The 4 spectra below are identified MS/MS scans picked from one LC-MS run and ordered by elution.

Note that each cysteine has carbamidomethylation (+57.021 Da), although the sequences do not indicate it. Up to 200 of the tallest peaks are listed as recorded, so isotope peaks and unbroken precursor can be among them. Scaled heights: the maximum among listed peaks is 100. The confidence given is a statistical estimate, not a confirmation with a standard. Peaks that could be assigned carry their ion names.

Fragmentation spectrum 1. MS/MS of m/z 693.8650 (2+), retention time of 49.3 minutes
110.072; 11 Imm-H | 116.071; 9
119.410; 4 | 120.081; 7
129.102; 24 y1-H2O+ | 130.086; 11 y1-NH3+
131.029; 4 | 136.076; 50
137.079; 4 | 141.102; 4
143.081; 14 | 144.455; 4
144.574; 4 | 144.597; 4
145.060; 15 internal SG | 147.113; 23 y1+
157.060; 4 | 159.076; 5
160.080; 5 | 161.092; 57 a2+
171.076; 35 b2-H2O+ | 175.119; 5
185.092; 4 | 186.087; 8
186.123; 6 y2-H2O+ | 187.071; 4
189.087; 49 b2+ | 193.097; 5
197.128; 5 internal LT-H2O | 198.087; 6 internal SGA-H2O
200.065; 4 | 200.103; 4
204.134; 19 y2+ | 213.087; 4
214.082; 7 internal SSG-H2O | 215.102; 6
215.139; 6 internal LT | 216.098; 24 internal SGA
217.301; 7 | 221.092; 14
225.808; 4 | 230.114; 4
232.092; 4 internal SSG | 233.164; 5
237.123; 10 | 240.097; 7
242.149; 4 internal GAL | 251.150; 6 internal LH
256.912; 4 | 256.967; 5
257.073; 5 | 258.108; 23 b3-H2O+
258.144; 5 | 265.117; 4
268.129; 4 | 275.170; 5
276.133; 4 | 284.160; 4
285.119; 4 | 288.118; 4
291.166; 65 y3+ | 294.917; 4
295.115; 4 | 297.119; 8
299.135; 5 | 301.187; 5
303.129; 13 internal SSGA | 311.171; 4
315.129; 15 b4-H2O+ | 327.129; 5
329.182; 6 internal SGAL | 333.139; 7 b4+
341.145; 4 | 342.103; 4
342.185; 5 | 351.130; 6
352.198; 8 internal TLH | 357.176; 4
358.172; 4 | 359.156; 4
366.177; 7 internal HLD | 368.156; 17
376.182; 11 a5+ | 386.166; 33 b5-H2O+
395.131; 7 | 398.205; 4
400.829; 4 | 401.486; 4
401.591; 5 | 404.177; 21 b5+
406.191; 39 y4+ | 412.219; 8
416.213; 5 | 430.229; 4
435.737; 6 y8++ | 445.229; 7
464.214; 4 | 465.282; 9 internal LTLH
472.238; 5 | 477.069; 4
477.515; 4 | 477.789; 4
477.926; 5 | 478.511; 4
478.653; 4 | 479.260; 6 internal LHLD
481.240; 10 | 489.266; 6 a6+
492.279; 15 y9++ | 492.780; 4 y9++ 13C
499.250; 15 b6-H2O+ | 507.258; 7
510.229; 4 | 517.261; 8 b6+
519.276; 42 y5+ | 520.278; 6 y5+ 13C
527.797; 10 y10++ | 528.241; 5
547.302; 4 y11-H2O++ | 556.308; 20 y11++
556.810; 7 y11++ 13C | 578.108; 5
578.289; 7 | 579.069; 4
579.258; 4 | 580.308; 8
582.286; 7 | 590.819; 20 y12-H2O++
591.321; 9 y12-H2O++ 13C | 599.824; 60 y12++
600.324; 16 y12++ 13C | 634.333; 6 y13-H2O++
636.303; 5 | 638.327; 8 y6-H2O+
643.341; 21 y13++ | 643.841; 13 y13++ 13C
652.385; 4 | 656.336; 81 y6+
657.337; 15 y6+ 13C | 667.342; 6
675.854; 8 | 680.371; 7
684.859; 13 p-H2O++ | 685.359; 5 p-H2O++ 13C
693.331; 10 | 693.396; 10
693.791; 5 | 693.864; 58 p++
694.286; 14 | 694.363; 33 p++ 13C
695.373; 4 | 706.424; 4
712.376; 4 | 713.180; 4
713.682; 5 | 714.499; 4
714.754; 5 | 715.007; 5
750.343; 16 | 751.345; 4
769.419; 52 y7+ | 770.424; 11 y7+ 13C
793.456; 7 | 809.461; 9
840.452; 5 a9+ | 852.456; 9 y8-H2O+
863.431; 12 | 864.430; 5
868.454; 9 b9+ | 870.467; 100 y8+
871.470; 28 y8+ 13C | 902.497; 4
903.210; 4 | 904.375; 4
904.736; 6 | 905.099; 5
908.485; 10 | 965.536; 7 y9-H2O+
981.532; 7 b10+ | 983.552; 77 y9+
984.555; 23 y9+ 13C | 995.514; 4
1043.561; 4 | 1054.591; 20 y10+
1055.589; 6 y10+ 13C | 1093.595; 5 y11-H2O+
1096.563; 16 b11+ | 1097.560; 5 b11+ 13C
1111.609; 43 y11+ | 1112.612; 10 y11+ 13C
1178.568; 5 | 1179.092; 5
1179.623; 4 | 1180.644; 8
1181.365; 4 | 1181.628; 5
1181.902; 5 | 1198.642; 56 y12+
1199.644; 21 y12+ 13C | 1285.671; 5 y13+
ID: TSSGALTLHLDSGK - 0.99
PTMs: none; Bonds covered: 13 of 13; Observed mass: 1385.715 Da

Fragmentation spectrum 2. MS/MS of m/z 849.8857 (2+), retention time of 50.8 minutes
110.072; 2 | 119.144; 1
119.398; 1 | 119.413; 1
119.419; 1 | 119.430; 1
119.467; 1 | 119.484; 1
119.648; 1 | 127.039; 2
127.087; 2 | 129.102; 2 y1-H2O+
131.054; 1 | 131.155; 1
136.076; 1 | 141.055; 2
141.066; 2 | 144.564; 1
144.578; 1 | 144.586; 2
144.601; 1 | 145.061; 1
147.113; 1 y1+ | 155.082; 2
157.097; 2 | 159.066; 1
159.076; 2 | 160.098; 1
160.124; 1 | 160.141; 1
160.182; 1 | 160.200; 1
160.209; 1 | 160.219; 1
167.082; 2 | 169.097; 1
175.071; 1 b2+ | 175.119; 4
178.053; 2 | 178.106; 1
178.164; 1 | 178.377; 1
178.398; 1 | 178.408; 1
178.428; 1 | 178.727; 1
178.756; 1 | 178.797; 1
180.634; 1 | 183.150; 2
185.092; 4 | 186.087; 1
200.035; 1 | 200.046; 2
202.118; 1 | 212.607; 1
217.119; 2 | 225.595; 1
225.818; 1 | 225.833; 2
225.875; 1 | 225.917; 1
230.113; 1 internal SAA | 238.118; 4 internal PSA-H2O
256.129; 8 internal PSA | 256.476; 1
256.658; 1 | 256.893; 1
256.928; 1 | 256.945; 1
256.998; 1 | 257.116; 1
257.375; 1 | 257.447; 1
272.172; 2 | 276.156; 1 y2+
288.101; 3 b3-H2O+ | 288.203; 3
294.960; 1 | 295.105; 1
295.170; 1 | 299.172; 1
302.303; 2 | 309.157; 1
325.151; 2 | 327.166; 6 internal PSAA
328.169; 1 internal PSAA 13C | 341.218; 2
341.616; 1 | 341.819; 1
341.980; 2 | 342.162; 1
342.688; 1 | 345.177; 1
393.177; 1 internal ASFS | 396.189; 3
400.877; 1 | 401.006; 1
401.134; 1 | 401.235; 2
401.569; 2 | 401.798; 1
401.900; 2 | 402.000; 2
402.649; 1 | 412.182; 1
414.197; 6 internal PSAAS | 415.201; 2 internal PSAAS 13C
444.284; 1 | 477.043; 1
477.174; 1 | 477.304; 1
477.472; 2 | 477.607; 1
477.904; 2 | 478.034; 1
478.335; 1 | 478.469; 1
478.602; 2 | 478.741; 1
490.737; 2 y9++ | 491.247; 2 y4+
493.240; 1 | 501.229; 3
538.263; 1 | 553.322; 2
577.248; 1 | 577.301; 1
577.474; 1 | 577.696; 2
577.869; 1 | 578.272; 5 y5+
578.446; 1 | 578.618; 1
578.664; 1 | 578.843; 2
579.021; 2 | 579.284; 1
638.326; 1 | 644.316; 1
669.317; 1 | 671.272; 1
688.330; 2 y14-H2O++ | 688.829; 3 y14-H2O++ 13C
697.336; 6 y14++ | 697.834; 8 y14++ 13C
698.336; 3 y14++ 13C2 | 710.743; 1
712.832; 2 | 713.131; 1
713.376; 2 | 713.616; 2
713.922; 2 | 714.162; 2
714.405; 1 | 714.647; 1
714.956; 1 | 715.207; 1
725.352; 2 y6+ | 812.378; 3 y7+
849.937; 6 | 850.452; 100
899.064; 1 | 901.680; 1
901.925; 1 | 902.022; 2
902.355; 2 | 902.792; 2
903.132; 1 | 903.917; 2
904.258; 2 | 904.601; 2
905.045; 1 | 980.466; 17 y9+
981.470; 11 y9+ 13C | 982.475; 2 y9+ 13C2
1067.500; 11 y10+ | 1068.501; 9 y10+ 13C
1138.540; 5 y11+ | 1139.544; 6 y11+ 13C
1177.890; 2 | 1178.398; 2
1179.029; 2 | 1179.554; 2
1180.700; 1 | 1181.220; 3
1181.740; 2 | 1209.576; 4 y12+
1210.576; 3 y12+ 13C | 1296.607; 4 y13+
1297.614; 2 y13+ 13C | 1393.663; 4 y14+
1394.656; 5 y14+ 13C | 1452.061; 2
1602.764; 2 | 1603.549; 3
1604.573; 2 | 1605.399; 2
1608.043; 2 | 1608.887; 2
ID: SSMPSAASPASFSTNEK - 0.99
PTMs: none; Bonds covered: 13 of 16; Observed mass: 1697.757 Da

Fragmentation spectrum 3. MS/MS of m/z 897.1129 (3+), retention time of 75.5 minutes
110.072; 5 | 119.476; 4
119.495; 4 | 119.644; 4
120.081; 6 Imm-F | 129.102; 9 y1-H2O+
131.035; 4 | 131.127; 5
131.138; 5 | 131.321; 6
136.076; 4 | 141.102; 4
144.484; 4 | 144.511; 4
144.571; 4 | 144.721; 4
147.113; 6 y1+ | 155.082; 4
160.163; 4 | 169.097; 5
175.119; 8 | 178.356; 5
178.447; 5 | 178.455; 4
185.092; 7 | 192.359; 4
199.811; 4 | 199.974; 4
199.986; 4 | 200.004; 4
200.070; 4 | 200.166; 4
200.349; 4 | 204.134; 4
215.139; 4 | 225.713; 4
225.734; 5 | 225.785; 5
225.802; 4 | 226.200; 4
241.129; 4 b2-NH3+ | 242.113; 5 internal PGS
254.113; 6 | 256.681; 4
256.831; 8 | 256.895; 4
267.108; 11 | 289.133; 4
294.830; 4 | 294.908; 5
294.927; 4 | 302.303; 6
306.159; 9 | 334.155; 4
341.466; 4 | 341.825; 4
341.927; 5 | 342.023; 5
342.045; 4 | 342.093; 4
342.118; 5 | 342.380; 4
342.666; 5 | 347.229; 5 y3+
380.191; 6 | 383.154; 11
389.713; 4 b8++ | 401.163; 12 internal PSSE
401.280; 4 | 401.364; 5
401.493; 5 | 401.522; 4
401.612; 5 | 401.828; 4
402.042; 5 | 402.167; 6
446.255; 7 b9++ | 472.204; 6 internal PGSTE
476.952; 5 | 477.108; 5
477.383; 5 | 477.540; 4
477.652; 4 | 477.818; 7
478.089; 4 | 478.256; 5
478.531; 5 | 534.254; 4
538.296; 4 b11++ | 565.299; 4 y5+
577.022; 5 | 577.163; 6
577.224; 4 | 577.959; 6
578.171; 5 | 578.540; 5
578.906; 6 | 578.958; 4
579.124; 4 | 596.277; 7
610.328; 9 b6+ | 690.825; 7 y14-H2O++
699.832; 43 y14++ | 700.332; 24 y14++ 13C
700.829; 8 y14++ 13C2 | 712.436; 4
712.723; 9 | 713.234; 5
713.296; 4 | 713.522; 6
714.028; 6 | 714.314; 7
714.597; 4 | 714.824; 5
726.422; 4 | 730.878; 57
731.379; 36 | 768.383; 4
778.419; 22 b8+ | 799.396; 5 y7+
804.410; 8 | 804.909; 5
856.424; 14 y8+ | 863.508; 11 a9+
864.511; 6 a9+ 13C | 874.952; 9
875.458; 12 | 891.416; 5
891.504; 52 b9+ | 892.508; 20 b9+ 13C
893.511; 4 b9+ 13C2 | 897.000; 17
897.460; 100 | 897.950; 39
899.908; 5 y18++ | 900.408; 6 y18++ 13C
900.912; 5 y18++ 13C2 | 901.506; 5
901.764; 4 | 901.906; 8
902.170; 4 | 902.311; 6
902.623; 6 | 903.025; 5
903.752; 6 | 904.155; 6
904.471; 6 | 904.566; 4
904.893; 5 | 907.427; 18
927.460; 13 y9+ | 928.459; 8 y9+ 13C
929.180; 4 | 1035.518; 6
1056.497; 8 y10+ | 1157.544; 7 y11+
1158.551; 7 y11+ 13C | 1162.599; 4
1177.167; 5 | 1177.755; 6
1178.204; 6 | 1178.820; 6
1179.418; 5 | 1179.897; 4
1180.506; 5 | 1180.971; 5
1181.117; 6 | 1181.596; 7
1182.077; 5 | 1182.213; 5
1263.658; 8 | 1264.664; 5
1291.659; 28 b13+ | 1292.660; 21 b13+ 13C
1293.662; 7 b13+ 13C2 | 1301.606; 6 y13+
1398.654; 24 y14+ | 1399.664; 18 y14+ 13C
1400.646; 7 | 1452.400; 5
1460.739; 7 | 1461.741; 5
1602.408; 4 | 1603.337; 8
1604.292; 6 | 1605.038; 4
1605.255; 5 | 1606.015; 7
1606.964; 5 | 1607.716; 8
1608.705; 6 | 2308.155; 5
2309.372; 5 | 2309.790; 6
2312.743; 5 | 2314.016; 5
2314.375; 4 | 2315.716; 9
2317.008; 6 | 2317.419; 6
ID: TRPAPSPALPSSEPGSTEAGSFSMSLK - 0.90
PTMs: none; Bonds covered: 14 of 26; Observed mass: 2688.317 Da

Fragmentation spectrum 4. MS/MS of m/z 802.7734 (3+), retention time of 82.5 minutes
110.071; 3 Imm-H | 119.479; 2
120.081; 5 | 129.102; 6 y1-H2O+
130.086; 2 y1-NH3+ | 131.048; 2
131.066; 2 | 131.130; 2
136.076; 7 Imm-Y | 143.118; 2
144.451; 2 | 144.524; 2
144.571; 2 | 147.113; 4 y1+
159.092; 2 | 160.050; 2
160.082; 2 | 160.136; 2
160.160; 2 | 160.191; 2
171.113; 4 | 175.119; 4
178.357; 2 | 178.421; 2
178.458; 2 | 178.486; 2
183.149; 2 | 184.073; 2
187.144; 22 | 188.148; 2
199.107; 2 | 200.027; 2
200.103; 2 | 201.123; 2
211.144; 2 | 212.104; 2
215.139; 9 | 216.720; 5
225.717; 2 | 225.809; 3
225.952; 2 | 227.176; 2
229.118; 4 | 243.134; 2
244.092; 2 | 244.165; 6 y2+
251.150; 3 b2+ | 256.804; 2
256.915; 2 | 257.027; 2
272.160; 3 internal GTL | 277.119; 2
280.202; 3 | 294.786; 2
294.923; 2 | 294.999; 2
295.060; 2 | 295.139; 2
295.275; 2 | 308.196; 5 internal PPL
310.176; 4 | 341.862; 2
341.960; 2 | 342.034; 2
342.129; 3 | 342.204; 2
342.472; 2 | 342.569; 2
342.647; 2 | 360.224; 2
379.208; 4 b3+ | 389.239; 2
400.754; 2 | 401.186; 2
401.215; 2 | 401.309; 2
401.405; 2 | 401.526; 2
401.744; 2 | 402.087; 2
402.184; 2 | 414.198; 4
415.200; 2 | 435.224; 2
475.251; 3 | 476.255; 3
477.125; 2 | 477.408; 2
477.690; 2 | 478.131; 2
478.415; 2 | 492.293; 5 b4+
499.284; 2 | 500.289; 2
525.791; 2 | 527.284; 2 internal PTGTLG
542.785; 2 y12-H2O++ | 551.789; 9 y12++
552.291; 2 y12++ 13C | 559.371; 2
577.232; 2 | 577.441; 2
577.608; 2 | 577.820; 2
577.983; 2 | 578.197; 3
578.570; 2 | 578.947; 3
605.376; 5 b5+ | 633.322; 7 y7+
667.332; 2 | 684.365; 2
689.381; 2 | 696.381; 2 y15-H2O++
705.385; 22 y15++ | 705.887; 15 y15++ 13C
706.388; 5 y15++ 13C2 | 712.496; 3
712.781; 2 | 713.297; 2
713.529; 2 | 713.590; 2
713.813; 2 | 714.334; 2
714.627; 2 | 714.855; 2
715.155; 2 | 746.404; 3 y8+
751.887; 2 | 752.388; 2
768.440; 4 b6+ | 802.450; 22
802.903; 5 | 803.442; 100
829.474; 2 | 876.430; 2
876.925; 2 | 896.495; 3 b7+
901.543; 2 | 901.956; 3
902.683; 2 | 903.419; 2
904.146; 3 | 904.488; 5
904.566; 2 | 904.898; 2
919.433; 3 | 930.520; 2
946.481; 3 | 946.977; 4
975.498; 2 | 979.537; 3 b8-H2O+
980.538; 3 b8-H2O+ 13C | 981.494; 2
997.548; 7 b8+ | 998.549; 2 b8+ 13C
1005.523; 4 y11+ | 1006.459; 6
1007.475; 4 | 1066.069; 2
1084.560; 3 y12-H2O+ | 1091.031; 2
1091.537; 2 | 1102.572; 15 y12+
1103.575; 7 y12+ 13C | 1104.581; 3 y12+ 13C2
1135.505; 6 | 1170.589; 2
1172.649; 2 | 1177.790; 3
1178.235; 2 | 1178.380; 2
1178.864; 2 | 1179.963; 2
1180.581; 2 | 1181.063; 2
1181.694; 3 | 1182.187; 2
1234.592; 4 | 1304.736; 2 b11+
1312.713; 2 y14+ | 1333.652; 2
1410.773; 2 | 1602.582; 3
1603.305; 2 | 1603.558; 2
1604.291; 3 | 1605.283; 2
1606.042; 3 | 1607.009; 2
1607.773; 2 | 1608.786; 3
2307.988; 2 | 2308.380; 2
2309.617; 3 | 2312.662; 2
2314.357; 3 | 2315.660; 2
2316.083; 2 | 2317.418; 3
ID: LHQLLYQTPPLPTGTLGSTSGPK - 0.98
PTMs: none; Bonds covered: 14 of 22; Observed mass: 2405.298 Da

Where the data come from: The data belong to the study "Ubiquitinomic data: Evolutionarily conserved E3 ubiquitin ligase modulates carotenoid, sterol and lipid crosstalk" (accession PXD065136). Species sampled: Phaffia rhodozyma. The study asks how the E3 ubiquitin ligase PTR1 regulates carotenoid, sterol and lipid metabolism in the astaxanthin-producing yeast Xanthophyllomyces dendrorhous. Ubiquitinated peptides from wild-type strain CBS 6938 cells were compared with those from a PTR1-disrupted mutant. The enzyme used for digestion was trypsin. Precursors were fragmented using HCD; instrument: Q Exactive HF-X.